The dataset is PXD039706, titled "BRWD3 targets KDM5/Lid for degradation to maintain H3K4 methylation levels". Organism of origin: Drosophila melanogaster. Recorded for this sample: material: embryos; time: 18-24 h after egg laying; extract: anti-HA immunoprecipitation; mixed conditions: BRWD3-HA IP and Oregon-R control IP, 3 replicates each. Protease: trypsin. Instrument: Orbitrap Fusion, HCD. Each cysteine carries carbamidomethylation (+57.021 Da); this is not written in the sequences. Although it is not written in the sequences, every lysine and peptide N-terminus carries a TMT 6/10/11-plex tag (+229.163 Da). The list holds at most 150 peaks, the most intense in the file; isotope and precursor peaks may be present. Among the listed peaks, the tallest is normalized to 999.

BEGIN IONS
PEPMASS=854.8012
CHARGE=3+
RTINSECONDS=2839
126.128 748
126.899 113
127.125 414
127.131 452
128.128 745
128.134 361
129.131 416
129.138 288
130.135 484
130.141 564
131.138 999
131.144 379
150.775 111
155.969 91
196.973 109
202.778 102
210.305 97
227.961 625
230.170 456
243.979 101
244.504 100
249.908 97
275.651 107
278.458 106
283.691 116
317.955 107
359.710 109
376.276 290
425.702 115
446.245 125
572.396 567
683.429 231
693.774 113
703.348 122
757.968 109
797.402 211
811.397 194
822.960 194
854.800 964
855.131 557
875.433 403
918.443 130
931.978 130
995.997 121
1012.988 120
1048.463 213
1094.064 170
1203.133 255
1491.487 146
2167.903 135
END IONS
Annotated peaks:
y1 +K	376.276
y3 +PV	572.396
y9²⁺	757.968
b2 +SE	446.245
b4 +QE	703.348
b7 +TED	1048.463
b10²⁺ +SKE	811.397
b11²⁺ +Q	875.433
b12²⁺ +I	931.978
b13²⁺ +Q	995.997
b15²⁺ +PV	1094.064
y4-NH3	683.429
precursor³⁺	854.800
cleaved tag	230.170
reporter	126.128
reporter	127.125
reporter	127.131
reporter	128.128
reporter	128.134
reporter	129.131
reporter	129.138
reporter	130.135
reporter	130.141
reporter	131.138
reporter	131.144
precursor³⁺ iso1	855.131
Peptide: SEQETEDSKEQIQPVK 99%
Modified residues: only the fixed ones
Elemental formula: C101[13C]12H187N24[15N]3O39
Theoretical neutral mass: 2561.3793 Da
Backbone bonds with an ion: 8 of 15
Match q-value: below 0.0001
Protein match: Surfeit locus protein 6 homolog (Surf6, Q9VDS6)
Location: 157-172
Residues the ladder does not order: S1-E2, Q3-E4, T5-D7, S8-E10, P14-V15